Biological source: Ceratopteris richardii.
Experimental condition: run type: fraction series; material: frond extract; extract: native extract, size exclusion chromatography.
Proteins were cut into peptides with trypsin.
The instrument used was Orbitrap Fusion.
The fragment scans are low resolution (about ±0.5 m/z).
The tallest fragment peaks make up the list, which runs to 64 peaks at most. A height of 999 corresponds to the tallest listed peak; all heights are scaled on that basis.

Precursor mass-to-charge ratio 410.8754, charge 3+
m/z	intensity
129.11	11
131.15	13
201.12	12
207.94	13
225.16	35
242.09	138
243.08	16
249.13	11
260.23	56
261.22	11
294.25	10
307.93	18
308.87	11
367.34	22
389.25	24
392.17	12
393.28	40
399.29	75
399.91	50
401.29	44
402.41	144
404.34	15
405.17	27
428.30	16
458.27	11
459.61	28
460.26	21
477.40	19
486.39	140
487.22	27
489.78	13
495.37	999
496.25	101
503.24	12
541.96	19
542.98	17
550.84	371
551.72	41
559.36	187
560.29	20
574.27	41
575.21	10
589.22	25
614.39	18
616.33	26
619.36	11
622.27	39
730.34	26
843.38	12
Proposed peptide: LQADYNHEIK, very high, 99%
Modified residues: none
Chemical formula: C54H83N15O18
Matched intensity: 61%
Bond coverage: 6 of 9
Measured neutral mass: 1229.604 Da
Residues the ladder does not order: Y5-H7, I9-K10
Identified fragments:
- b2-17, 225.16
- b2, 242.09
- y2, 260.23
- y3, 389.25
- y6-18^2, 393.28
- y6^2, 402.41
- precursor-18^3, 405.17
- y7^2, 459.61
- b8^2 or y8-18^2, 486.39
- y8^2, 495.37
- y9^2, 559.36
- b5-17, 574.27
- b5-17 M+1, 575.21